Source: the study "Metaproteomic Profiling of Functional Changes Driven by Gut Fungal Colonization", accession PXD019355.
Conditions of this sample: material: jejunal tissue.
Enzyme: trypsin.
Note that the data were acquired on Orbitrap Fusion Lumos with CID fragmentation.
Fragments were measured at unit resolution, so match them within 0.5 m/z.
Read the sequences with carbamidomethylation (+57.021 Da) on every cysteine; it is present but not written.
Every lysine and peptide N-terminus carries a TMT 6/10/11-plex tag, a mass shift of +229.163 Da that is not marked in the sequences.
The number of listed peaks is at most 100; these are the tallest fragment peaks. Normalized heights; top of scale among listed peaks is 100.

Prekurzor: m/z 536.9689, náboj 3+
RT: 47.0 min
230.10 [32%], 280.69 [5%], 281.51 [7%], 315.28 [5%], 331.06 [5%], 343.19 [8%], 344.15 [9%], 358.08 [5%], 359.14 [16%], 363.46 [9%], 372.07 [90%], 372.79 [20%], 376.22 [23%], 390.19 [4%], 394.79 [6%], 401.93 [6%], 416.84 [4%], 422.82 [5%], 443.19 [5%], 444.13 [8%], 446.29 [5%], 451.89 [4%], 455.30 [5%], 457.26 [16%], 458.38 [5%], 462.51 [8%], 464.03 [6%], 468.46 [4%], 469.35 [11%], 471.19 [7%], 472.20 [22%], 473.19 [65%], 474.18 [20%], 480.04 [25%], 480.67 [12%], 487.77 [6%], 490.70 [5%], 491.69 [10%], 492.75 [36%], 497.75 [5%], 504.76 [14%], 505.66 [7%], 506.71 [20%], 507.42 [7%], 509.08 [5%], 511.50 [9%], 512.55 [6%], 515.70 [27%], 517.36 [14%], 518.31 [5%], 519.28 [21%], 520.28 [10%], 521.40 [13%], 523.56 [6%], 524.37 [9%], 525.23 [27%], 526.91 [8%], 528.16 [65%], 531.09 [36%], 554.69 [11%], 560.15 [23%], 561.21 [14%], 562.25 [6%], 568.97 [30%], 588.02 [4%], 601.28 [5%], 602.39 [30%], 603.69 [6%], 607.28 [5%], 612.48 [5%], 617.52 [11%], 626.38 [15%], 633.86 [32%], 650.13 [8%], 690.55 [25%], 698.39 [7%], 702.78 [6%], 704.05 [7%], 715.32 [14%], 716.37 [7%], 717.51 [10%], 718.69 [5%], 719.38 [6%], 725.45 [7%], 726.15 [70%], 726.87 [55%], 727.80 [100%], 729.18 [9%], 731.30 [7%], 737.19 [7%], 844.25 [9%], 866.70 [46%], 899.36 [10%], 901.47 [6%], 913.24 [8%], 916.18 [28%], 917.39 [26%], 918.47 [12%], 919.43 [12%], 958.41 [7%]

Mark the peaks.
{"y1": 376.22, "y2": 473.19, "y4 2+": 372.07, "y6 2+": 480.67, "y8 2+": 633.86, "b1": 343.19, "b4": 737.19, "b7 2+": 568.97, "b8 2+": 617.52, "y1-NH3": 359.14, "prec-H2O 3+": 531.09, "y2 isotope": 474.18}

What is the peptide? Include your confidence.
LFCSENRPK - 99%

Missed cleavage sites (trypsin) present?
It has none.

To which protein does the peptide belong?
High mobility group protein B2 (Hmgb2, P30681), residues 104 to 112.

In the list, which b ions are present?
b1, b4, b7 and b8.

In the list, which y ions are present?
y1, y2, y4, y6 and y8.